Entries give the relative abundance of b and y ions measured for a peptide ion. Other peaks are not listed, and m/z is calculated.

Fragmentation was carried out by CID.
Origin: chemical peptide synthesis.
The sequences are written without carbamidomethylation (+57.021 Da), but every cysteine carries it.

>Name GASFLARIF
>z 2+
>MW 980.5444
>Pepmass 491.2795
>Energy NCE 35
No. m/z Intensität Zuordnung
1 166.086 24.0 y1
2 216.098 4.0 b3
3 279.170 50.0 y2
4 352.198 15.0 b7^2
5 363.166 9.0 b4
6 383.734 5.0 y6^2
7 408.740 38.0 b8^2
8 427.250 36.0 y7^2
9 435.271 28.0 y3
10 462.769 43.0 y8^2
11 476.250 60.0 b5
12 506.309 71.0 y4
13 547.287 16.0 b6
14 619.393 43.0 y5
15 703.389 48.0 b7
16 766.461 11.0 y6
17 816.473 100.0 b8
18 853.493 8.0 y7

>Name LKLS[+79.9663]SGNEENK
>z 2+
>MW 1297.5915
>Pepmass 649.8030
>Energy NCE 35
No. m/z Intensität Zuordnung
1 242.186 88.0 b2
2 261.156 60.0 y2
3 345.656 1.0 y6^2
4 355.270 55.0 b3
5 389.172 2.0 y7^2
6 390.198 22.0 y3
7 455.208 3.0 b8^2
8 472.671 2.0 y8^2
9 519.241 23.0 y4
10 519.729 7.0 b9^2
11 522.269 20.0 b4
12 529.214 3.0 y9^2
13 576.750 8.0 b10^2
14 593.261 34.0 y10^2
15 609.301 23.0 b5
16 633.284 20.0 y5
17 666.322 4.0 b6
18 690.305 47.0 y6
19 777.337 100.0 y7
20 780.365 13.0 b7
21 909.408 25.0 b8
22 944.336 57.0 y8
23 1038.450 49.0 b9
24 1057.420 88.0 y9
25 1152.493 20.0 b10

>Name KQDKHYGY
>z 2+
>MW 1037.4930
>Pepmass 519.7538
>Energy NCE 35
No. m/z Intensität Zuordnung
1 182.081 18.0 y1
2 239.103 40.0 y2
3 257.161 7.0 b2
4 319.174 4.0 b5^2
5 372.188 38.0 b3
6 391.677 38.0 y6^2
7 400.706 100.0 b6^2
8 402.166 43.0 y3
9 429.217 92.0 b7^2
10 455.706 19.0 y7^2
11 500.283 56.0 b4
12 539.225 63.0 y4
13 637.342 28.0 b5
14 667.320 45.0 y5
15 782.347 69.0 y6
16 800.405 24.0 b6
17 857.426 6.0 b7
18 910.405 51.0 y7

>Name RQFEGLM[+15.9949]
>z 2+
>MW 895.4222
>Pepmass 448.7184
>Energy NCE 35
No. m/z Intensität Zuordnung
1 166.053 50.0 y1
2 279.137 7.0 y2
3 285.167 7.0 b2
4 336.159 18.0 y3
5 366.195 4.0 b6^2
6 432.235 11.0 b3
7 465.201 7.0 y4
8 561.278 22.0 b4
9 612.270 7.0 y5
10 618.299 7.0 b5
11 731.383 100.0 b6

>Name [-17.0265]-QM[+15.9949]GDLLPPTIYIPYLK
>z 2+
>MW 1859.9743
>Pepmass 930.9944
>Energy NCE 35
No. m/z Intensität Zuordnung
1 316.096 1.0 b3
2 431.123 18.0 b4
3 520.313 8.0 y4
4 544.207 29.0 b5
5 602.852 4.0 y10^2
6 633.397 3.0 y5
7 657.291 35.0 b6
8 796.460 14.0 y6
9 909.544 4.0 y7
10 952.444 1.0 b9
11 1065.529 4.0 b10
12 1107.645 1.0 y9
13 1204.698 100.0 y10
14 1228.592 1.0 b11
15 1317.782 4.0 y11
16 1341.676 4.0 b12

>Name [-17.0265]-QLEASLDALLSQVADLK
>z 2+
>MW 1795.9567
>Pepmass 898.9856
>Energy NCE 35
No. m/z Intensität Zuordnung
1 260.197 5.0 y2
2 354.166 8.0 b3
3 375.224 43.0 y3
4 425.203 10.0 b4
5 437.256 2.0 y8^2
6 446.261 24.0 y4
7 493.798 14.0 y9^2
8 512.235 9.0 b5
9 545.329 19.0 y5
10 586.830 4.0 y11^2
11 625.319 7.0 b6
12 643.372 7.0 y12^2
13 673.388 45.0 y6
14 722.406 5.0 y14^2
15 740.346 13.0 b7
16 760.420 100.0 y7
17 786.928 19.0 y15^2
18 811.383 43.0 b8
19 843.470 13.0 y16^2
20 873.504 57.0 y8
21 924.467 63.0 b9
22 986.588 30.0 y9
23 1037.551 65.0 b10
24 1057.625 15.0 y10
25 1124.583 35.0 b11
26 1172.652 23.0 y11
27 1252.642 6.0 b12
28 1285.736 3.0 y12
29 1351.710 33.0 b13
30 1372.768 4.0 y13
31 1422.747 54.0 b14
32 1537.774 7.0 b15
33 1650.859 17.0 b16

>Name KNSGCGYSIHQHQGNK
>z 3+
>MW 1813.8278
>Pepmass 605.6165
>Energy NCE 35
No. m/z Intensität Zuordnung
1 243.145 2.0 b2
2 318.177 3.0 y3
3 424.710 9.0 y7^2
4 446.236 4.0 y4
5 481.252 3.0 y8^2
6 524.768 6.0 y9^2
7 547.229 2.0 b5
8 552.748 11.0 b10^2
9 583.295 15.0 y5
10 616.777 4.0 b11^2
11 634.810 2.0 y11^2
12 685.307 7.0 b12^2
13 711.353 5.0 y6
14 714.826 2.0 y12^2
15 743.336 10.0 y13^2
16 749.336 5.0 b13^2
17 777.847 9.0 b14^2
18 786.852 24.0 y14^2
19 834.868 39.0 b15^2
20 843.874 100.0 y15^2
21 848.412 8.0 y7
22 854.346 2.0 b8
23 961.496 2.0 y8
24 967.430 6.0 b9
25 1104.489 3.0 b10
26 1232.548 1.0 b11

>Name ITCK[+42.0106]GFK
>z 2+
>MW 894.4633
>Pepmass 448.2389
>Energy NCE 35
No. m/z Intensität Zuordnung
1 147.113 4.0 y1
2 215.139 24.0 b2
3 294.181 4.0 y2
4 341.173 9.0 y5^2
5 351.203 10.0 y3
6 375.170 2.0 b3
7 391.697 16.0 y6^2
8 521.308 8.0 y4
9 545.275 4.0 b4
10 602.297 3.0 b5
11 681.339 100.0 y5
12 749.365 8.0 b6
13 782.387 40.0 y6

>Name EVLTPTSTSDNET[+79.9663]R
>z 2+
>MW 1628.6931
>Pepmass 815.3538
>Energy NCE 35
No. m/z Intensität Zuordnung
1 342.202 6.0 b3
2 443.250 15.0 b4
3 451.666 2.0 y7^2
4 485.176 1.0 y3
5 540.303 1.0 b5
6 545.706 8.0 y9^2
7 594.232 40.0 y10^2
8 599.219 5.0 y4
9 641.350 3.0 b6
10 644.756 27.0 y11^2
11 701.298 17.0 y12^2
12 714.245 2.0 y5
13 728.383 2.0 b7
14 801.277 7.0 y6
15 902.325 8.0 y7
16 989.357 8.0 y8
17 1031.489 1.0 b10
18 1090.405 6.0 y9
19 1187.458 100.0 y10
20 1288.505 16.0 y11
21 1401.589 2.0 y12

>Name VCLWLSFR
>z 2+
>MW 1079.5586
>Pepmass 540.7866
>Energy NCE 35
No. m/z Intensität Zuordnung
1 175.119 3.0 y1
2 260.106 35.0 b2
3 261.655 3.0 y4^2
4 322.187 6.0 y2
5 373.190 19.0 b3
6 409.219 38.0 y3
7 411.237 1.0 y6^2
8 491.252 19.0 y7^2
9 522.303 39.0 y4
10 559.270 11.0 b4
11 672.354 21.0 b5
12 708.383 67.0 y5
13 759.386 2.0 b6
14 821.467 100.0 y6
15 906.454 3.0 b7
16 981.497 5.0 y7

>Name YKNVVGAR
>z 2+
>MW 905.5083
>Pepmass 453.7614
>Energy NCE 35
No. m/z Intensität Zuordnung
1 175.119 4.0 y1
2 292.166 30.0 b2
3 303.178 14.0 y3
4 372.230 14.0 y7^2
5 402.246 29.0 y4
6 406.208 7.0 b3
7 501.314 17.0 y5
8 505.277 8.0 b4
9 604.345 7.0 b5
10 615.357 100.0 y6
11 732.404 2.0 b7

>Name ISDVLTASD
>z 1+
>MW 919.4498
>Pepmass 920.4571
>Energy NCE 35
No. m/z Intensität Zuordnung
1 316.150 3.0 b3
2 393.162 2.0 y4
3 415.219 11.0 b4
4 506.246 6.0 y5
5 528.303 19.0 b5
6 629.350 18.0 b6
7 700.388 100.0 b7
8 720.341 1.0 y7
9 787.420 51.0 b8
10 807.373 1.0 y8

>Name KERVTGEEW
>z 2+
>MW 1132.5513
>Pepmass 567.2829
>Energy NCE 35
No. m/z Intensität Zuordnung
1 205.097 15.0 y1
2 258.145 2.0 b2
3 334.140 4.0 y2
4 400.717 9.0 b7^2
5 414.246 6.0 b3
6 465.238 100.0 b8^2
7 513.314 9.0 b4
8 520.204 2.0 y4
9 614.362 5.0 b5
10 621.251 4.0 y5
11 671.383 3.0 b6
12 720.320 2.0 y6
13 800.426 37.0 b7
14 876.421 12.0 y7
15 929.469 43.0 b8
16 1005.464 16.0 y8

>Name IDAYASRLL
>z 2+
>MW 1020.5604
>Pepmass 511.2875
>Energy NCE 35
No. m/z Intensität Zuordnung
1 229.118 40.0 b2
2 245.186 11.0 y2
3 300.155 29.0 b3
4 389.198 19.0 b7^2
5 397.232 7.0 y7^2
6 401.287 14.0 y3
7 445.740 56.0 b8^2
8 454.745 3.0 y8^2
9 463.219 27.0 b4
10 488.319 69.0 y4
11 534.256 14.0 b5
12 559.356 100.0 y5
13 621.288 4.0 b6
14 722.420 39.0 y6
15 777.389 27.0 b7
16 793.457 63.0 y7
17 890.473 28.0 b8
18 908.484 8.0 y8